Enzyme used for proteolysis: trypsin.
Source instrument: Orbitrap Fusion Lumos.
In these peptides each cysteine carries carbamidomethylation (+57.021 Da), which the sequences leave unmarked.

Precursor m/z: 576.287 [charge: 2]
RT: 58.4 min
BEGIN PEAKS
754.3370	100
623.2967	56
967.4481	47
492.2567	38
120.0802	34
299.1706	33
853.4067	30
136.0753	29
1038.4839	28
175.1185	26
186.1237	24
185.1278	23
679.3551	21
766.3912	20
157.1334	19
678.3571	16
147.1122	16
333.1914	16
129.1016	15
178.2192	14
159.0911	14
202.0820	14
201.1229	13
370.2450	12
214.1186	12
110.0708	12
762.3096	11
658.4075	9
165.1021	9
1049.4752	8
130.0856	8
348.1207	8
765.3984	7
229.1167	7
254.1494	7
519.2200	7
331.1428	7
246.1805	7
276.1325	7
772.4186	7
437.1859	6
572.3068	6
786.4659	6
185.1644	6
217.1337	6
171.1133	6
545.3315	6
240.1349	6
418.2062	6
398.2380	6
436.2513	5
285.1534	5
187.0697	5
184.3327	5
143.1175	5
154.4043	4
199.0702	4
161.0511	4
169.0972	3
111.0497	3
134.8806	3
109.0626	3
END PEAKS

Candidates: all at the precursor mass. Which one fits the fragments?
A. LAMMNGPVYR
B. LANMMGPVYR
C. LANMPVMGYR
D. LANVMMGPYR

Best fit: D
Totals of matched b and y ions: 4 for A, 6 for B, 6 for C and 10 for D.

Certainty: 0.99
Explained peaks: 175.1185 y1, 492.2567 y4, 623.2967 y5, 754.3370 y6, 853.4067 y7, 967.4481 y8, 1038.4839 y9, 185.1278 b2, 299.1706 b3, 398.2380 b4, 418.2062 y3-NH3, 157.1334 a2, 370.2450 a4, 186.1237 int NV-CO, 214.1186 int NV, 285.1534 int ANV, 136.0753 Imm-Y